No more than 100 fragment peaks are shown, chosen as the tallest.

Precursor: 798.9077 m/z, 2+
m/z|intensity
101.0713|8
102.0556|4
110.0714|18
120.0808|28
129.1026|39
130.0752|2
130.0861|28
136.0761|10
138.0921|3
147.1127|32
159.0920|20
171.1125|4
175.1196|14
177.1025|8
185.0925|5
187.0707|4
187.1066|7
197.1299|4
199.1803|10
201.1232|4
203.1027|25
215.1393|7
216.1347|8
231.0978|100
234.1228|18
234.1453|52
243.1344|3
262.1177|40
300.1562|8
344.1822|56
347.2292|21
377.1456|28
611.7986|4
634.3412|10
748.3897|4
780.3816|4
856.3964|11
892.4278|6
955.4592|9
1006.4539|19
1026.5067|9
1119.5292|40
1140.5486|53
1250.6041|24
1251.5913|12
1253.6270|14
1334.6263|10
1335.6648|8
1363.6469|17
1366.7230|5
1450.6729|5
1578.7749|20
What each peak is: 147.1127: y1; 234.1453: y2; 347.2292: y3; 634.3412: y6; 856.3964: y8; 955.4592: y9; 1026.5067: y10; 1140.5486: y11; 1253.6270: y12; 1366.7230: y13; 748.3897: y14²⁺; 231.0978: b2; 344.1822: b3; 1250.6041: b12; 129.1026: y1-H2O; 130.0861: y1-NH3; 216.1347: y2-H2O; 203.1027: a2; 171.1125: internal-AV; 201.1232: internal-LS; 215.1393: internal-EL-CO; 243.1344: internal-EL; 102.0556: E immonium
Best candidate: TELINAVAEASELSK and a sodium ion in place of a proton (+21.982 Da), position not fixed by the fragments - 90%
Precursor neutral mass: 1595.801 Da

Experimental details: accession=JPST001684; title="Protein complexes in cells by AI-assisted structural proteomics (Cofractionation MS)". Material from Bacillus subtilis subsp. subtilis str. 168 was analysed. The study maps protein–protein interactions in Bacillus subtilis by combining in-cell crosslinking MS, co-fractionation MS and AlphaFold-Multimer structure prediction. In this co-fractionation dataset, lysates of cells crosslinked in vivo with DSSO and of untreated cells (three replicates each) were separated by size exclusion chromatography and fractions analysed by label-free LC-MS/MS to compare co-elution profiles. Sample conditions: strain: 168. The sample was digested using trypsin. Acquired on Q Exactive.